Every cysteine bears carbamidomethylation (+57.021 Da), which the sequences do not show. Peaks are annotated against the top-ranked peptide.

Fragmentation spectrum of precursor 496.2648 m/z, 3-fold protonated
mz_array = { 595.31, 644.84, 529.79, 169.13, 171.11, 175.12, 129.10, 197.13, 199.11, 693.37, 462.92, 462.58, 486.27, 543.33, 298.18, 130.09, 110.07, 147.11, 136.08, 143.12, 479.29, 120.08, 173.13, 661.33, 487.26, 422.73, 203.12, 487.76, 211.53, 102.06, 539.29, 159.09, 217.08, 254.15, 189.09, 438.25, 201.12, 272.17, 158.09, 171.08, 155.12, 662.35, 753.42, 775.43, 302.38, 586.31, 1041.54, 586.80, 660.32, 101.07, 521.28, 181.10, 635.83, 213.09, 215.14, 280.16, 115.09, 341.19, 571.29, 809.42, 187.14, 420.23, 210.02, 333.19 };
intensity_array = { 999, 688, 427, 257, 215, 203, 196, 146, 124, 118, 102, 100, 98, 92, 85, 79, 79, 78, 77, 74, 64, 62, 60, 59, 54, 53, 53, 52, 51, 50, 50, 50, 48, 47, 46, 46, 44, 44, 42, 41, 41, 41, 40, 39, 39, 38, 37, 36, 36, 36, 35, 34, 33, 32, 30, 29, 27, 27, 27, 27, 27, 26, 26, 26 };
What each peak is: 175.12 = y1, 333.19 = y3, 543.33 = y5, 272.17 = y5^2+, 486.27 = y9^2+, 529.79 = y10^2+, 595.31 = y11^2+, 644.84 = y12^2+, 693.37 = y13^2+, 462.58 = y13^3+, 199.11 = b2, 298.18 = b3, 158.09 = y1-17, 586.31 = y11-18^2+, 586.80 = y11-17^2+, 635.83 = y12-18^2+, 181.10 = b2-18, 280.16 = b3-18, 171.11 = a2, 169.13 = internal PV-28, 173.13 = internal LS-28, 197.13 = internal PV, 201.12 = internal LS, 101.07 = Imm-Q, 462.92 = y13^3+ iso1
Suggested sequence: TPVMSGSQRPLSAR (0.99)
Modified residues: none
Formula: C61H107N21O20S
Explained intensity: 67%
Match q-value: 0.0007
Protein's organism: Mus musculus
Measured neutral mass: 1485.773 Da
Order not shown by the fragments: G6-R9, P10-L11, S12-A13

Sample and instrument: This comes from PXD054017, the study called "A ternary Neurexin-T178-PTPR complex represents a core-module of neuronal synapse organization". The study covers Mus musculus and Rattus norvegicus. Sample conditions: material: brain membrane fraction; treatment: none (input membranes); method: Q Exactive HF-X, HCD top25. Protease for the digest: trypsin. Fragmentation by HCD.